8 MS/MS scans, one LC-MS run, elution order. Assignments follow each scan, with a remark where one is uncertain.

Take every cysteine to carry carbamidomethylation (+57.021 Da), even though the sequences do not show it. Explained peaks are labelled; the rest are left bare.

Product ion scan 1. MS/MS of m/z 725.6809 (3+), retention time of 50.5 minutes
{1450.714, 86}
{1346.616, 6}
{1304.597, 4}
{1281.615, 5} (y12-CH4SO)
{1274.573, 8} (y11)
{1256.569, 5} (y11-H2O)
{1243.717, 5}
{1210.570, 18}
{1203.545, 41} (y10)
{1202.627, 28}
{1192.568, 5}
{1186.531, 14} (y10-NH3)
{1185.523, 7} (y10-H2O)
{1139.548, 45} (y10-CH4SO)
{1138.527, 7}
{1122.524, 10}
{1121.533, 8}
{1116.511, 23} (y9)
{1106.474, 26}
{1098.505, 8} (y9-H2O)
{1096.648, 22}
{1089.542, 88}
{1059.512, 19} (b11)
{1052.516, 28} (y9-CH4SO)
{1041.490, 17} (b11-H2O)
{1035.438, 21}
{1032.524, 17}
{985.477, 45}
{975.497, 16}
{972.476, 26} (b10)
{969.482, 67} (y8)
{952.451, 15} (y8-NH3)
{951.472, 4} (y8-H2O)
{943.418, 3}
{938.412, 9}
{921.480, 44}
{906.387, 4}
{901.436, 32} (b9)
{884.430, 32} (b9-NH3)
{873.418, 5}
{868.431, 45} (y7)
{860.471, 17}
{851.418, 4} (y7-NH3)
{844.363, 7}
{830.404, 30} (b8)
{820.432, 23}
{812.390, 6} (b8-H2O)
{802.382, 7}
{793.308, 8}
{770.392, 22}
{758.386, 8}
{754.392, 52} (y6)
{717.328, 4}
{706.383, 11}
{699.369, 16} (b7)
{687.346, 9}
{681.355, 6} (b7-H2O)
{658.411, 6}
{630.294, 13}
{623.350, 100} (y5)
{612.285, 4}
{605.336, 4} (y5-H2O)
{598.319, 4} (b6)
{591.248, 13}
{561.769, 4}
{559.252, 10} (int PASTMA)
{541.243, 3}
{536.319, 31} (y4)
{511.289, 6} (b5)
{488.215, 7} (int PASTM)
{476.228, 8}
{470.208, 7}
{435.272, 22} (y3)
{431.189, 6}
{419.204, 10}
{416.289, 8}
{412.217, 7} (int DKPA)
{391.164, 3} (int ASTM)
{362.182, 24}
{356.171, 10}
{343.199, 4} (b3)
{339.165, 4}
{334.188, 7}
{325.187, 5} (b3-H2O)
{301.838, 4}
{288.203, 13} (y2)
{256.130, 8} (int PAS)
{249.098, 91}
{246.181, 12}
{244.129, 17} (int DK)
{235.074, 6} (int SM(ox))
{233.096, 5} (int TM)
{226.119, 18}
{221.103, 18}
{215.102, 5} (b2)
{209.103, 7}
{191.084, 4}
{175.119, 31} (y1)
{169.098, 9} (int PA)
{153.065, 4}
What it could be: {"VDKPASTMAASM(ox)TNMSTFLR": "99%"}
Precursor error: +1.8 ppm; Neutral mass: 2174.021 Da

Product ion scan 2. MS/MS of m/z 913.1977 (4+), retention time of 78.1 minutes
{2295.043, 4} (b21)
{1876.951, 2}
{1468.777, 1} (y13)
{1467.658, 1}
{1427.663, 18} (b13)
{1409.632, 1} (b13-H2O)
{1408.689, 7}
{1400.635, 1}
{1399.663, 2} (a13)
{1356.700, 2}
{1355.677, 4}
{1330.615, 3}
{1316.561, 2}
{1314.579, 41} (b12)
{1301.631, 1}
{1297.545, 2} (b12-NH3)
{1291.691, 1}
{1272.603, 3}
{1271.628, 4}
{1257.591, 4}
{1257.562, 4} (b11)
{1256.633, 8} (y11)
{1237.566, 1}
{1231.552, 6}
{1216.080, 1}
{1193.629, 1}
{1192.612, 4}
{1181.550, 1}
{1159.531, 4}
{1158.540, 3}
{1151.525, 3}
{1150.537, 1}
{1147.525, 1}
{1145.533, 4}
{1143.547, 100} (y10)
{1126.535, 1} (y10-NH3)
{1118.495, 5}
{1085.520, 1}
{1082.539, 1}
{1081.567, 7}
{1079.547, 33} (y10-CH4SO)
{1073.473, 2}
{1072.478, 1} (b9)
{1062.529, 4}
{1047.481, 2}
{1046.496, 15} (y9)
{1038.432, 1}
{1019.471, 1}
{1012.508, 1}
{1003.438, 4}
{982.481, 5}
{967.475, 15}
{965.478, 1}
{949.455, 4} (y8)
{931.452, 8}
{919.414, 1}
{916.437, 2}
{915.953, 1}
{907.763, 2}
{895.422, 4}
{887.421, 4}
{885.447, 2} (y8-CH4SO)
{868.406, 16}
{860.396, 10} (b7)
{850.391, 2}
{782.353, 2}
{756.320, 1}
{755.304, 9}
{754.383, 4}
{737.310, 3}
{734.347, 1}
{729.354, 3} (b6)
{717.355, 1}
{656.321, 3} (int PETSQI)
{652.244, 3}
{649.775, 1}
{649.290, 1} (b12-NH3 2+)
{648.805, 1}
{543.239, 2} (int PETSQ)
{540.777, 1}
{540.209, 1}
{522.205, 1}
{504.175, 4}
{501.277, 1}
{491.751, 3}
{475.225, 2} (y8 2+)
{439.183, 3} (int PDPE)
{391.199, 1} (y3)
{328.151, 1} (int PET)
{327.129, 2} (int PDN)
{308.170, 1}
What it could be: {"LYSLHDMPDNAGIPDPETSQIVLPPPM(ox)NLSSER": "90%"}
Precursor error: +4.8 ppm; Neutral mass: 3648.762 Da

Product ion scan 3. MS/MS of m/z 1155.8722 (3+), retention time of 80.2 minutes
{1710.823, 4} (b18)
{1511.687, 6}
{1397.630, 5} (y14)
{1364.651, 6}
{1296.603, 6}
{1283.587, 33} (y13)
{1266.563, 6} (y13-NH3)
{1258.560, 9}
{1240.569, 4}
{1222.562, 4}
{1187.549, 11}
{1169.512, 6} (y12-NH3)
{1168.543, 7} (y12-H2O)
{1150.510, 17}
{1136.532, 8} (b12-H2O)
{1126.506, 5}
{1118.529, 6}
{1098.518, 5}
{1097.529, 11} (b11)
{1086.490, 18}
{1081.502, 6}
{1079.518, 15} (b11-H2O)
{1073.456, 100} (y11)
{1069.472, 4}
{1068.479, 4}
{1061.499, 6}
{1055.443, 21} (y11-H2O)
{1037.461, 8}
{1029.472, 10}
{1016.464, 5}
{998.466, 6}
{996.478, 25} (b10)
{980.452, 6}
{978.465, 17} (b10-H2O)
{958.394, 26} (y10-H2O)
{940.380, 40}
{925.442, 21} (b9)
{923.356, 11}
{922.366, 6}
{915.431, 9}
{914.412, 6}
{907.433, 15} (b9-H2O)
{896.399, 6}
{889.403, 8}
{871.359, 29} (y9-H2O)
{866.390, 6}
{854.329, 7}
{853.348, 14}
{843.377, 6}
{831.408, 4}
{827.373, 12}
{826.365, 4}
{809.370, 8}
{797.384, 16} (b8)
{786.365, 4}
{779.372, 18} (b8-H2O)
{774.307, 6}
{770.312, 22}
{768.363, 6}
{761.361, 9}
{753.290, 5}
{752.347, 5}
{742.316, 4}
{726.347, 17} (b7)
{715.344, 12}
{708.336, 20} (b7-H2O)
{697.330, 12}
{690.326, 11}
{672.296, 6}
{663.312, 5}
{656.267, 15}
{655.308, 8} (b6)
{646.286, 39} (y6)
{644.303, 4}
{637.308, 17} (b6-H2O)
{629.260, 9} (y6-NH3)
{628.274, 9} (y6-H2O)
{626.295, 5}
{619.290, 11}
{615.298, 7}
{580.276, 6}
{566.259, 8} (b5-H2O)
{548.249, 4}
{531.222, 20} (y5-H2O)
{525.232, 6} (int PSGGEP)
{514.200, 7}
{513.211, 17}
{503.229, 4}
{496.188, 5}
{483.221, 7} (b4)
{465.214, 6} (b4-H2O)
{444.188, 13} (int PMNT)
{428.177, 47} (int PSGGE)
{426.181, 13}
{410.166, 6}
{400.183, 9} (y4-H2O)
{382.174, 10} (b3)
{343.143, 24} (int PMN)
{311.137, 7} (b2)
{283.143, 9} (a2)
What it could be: {"YFATTAAAQATGPLM(ox)GAATEAGNPIPSGGEPMNTSP": "90%"}
Precursor error: +2.4 ppm; Neutral mass: 3464.595 Da

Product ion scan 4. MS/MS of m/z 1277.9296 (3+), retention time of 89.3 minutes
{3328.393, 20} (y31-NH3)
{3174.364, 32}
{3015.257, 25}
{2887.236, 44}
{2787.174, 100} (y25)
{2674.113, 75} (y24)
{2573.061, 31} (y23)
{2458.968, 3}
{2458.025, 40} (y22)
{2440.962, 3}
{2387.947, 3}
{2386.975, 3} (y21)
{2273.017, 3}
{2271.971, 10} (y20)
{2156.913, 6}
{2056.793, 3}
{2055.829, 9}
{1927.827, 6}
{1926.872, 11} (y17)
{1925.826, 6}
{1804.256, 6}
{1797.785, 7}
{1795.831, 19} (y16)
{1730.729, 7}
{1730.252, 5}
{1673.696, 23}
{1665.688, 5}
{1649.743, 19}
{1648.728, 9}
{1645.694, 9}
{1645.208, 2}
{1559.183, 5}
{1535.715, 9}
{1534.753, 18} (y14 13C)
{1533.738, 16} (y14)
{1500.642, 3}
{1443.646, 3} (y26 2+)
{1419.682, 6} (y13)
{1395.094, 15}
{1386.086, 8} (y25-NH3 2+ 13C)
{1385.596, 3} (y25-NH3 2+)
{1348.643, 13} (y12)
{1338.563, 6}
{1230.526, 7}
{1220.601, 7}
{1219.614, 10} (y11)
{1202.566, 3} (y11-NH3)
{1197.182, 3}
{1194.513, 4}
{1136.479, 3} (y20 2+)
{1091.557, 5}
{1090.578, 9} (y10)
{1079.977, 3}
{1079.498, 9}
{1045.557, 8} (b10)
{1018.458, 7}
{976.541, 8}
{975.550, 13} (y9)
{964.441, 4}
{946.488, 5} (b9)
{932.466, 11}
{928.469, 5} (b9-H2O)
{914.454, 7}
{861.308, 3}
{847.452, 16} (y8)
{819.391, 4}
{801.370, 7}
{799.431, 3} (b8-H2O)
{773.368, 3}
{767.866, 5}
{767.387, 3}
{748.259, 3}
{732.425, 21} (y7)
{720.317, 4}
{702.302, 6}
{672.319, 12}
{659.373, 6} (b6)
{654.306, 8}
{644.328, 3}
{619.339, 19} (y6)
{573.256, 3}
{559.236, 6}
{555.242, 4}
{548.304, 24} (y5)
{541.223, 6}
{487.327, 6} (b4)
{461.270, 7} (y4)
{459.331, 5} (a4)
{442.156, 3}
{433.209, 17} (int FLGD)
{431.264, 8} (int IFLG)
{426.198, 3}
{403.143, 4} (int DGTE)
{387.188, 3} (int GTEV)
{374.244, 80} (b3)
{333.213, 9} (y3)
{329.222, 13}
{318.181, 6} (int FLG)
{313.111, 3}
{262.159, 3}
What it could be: {"IIFLGDGTEVLTDADDTEMFDNAEEDKDLASQVSK": "99%"}
Precursor error: +2.7 ppm; Neutral mass: 3830.767 Da

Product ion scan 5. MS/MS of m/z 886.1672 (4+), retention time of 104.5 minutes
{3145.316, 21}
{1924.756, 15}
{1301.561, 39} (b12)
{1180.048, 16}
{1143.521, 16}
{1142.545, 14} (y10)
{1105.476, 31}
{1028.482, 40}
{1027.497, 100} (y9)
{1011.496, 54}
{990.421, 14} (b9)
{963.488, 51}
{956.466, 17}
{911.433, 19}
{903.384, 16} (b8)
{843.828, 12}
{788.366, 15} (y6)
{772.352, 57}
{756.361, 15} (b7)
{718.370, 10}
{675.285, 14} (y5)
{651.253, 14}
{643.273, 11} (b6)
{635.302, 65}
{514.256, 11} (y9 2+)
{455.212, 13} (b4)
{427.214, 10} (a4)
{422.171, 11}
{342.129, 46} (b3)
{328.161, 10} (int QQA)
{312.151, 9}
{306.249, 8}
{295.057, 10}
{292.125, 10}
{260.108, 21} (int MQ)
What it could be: {"DPEIMGIM(ox)SDPVMQAILQQAQSDPAALSEHM(ox)R": "65%", "DPEIM(ox)GIMSDPVMQAILQQAQSDPAALSEHM(ox)R": "10%", "DPEIMGIMSDPVM(ox)QAILQQAQSDPAALSEHM(ox)R": "10%"}
Positional isomers that this scan does not fully resolve.
Neutral mass: 3540.640 Da

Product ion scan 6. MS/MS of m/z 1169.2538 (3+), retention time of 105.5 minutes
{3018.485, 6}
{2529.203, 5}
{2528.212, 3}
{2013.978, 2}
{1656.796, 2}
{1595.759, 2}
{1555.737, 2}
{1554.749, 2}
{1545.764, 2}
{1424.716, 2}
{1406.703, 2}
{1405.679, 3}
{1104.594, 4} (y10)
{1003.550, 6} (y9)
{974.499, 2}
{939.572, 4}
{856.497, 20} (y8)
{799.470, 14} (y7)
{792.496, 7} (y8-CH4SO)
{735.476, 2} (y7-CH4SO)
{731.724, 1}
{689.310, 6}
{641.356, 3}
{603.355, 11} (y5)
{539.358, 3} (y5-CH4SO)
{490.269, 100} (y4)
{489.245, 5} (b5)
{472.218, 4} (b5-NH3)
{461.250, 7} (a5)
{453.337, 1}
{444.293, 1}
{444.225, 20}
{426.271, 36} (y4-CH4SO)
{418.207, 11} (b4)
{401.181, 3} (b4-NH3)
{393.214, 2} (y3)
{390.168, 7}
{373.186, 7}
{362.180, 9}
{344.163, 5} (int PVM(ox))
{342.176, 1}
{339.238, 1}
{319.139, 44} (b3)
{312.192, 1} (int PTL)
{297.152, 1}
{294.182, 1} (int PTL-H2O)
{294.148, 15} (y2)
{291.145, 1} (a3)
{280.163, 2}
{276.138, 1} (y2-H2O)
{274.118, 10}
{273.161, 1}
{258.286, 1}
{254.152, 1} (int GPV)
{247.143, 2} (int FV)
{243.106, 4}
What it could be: {"GNFVAPTLLTDVNHTMTVMTEETFGPVIPVM(ox)K": "90%"}
Precursor error: +1.5 ppm; Neutral mass: 3504.740 Da

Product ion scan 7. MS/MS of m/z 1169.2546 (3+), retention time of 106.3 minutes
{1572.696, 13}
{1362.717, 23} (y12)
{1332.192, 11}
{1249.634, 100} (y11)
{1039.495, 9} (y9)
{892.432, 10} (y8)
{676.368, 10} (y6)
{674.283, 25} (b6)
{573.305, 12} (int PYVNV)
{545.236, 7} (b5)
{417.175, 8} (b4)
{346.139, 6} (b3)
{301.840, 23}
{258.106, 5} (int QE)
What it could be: {"(pyro)-QAYAQEPDSELLKDPYVNVLPLFTDNTSNIK": "90%"}
Precursor error: +3.4 ppm; Neutral mass: 3504.742 Da

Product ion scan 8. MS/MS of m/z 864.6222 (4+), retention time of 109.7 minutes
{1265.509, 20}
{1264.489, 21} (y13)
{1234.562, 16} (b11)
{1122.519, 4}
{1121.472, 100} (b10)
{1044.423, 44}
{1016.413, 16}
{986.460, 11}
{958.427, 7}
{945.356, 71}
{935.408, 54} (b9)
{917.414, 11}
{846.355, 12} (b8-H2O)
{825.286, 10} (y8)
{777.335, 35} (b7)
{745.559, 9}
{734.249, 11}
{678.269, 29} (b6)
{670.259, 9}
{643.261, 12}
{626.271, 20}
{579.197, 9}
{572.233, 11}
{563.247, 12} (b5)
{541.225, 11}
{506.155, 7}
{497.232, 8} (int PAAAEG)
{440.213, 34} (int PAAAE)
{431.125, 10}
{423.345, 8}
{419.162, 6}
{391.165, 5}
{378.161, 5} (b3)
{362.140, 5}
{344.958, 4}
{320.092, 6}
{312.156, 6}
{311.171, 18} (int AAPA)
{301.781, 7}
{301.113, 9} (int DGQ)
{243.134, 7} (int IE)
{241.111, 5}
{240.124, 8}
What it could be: {"VYDGQDVSAWIESVADNAEAAPAAAEGEGM(ox)DVDS": "90%"}
Precursor error: -1.0 ppm; Neutral mass: 3454.460 Da

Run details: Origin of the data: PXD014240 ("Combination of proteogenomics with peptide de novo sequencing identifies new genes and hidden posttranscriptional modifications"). Species: Sordaria macrospora. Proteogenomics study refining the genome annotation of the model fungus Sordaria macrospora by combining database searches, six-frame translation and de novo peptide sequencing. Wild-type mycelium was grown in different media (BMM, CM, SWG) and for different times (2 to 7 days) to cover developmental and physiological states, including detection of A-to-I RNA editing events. Sample details: strain: R19027 (wild type); genotype: wild type; genome: PRJNA391581; material: mycelium; time: 7 days; medium: BMM liquid medium; method: trypsin digestion, pH 8. The sample was digested using trypsin.